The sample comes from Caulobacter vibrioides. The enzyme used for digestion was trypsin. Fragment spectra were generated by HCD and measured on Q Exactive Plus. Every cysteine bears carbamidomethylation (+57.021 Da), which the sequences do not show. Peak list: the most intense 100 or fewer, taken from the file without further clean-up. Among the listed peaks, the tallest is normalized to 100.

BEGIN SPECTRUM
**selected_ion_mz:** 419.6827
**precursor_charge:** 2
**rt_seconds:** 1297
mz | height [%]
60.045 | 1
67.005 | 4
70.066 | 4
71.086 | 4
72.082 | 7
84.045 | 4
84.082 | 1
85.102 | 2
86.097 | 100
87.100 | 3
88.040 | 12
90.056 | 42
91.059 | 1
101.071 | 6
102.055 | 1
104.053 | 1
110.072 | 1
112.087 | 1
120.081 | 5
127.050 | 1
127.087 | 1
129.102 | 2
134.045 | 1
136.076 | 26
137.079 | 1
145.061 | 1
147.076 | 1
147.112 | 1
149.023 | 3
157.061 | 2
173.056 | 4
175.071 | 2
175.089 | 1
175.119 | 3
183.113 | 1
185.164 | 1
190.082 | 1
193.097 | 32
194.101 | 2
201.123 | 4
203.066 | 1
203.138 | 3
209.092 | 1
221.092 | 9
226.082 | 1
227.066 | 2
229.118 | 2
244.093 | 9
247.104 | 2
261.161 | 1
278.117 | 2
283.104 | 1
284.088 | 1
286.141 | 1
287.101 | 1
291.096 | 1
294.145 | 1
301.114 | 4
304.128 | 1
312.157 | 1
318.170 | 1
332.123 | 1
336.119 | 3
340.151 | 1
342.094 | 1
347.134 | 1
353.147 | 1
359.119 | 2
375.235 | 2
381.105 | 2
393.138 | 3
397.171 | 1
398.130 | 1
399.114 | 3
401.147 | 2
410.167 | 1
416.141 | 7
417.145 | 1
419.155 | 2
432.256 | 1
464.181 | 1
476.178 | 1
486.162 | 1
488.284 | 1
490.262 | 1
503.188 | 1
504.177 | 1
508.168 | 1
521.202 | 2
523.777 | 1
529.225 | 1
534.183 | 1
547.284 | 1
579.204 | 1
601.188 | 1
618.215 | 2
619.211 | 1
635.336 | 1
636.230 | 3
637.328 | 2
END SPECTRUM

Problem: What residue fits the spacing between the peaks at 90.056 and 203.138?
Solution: The gap is 113.082, which matches leucine or isoleucine (L/I), residue mass 113.084.

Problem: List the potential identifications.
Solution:
#1 GYGDQDLA [0.95]

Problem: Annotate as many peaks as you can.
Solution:
90.056 → y1
203.138 → y2
318.170 → y3
221.092 → b2
278.117 → b3
393.138 → b4
521.202 → b5
636.230 → b6
503.188 → b5-H2O
504.177 → b5-NH3
618.215 → b6-H2O
193.097 → a2
145.061 → int(GD-CO)
173.056 → int(GD)
201.123 → int(DL-CO)
229.118 → int(DL)
244.093 → int(DQ)
301.114 → int(GDQ)
336.119 → int(YGD)
359.119 → int(DQD)
416.141 → int(GDQD)
464.181 → int(YGDQ)
84.045 → imm Q-NH3
86.097 → imm L/I
88.040 → imm D
101.071 → imm Q
136.076 → imm Y
87.100 → imm L/I iso1
91.059 → y1 iso1
137.079 → imm Y iso1
194.101 → a2 iso1
417.145 → int(GDQD) iso1

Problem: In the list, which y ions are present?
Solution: y1, y2 and y3.

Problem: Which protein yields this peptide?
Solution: Soluble lytic murein transglycosylase SdpA (sdpA, A0A0H3C7P1), residues 487 to 494.